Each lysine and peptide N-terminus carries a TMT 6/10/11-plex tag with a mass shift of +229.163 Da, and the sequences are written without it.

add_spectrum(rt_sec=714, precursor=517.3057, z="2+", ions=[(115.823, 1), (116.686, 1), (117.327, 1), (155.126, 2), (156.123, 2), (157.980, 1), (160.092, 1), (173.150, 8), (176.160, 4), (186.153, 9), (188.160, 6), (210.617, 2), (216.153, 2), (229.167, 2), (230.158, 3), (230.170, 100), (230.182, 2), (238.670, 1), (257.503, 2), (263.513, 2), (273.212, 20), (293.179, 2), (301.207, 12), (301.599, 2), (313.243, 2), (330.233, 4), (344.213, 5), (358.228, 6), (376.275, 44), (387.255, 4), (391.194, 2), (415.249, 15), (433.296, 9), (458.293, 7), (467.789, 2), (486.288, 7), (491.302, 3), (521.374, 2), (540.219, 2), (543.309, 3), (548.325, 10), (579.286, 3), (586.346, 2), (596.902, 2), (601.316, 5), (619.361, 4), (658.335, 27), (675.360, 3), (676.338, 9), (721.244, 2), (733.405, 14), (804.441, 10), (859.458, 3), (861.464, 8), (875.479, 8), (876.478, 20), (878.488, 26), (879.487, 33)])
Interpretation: AGGAGDK
Confidence in the match: 99%
Molecular formula: C38[13C]8H78N10[15N]2O14; Monoisotopic mass: 1032.5970 Da; Precursor error: -0.1 ppm; Bonds covered: 6 of 6; Neutral mass: 1032.597 Da
Peak assignments: whole tag at 230.170; a1 at 273.212; b1 at 301.207; a2 at 330.233; b2 at 358.228; y1 at 376.275; a3 at 387.255; b3 at 415.249; a4 at 458.293; b4 at 486.288; y2 at 491.302; b5 at 543.309; y3 at 548.325; y4 at 619.361; b6 at 658.335; y6 at 733.405

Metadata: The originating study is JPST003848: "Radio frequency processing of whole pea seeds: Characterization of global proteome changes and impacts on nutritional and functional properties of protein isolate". The sample comes from Lathyrus oleraceus subsp. oleraceus. The sample: material: seed protein isolate. Digested with trypsin. Data were collected with HCD fragmentation on Q Exactive.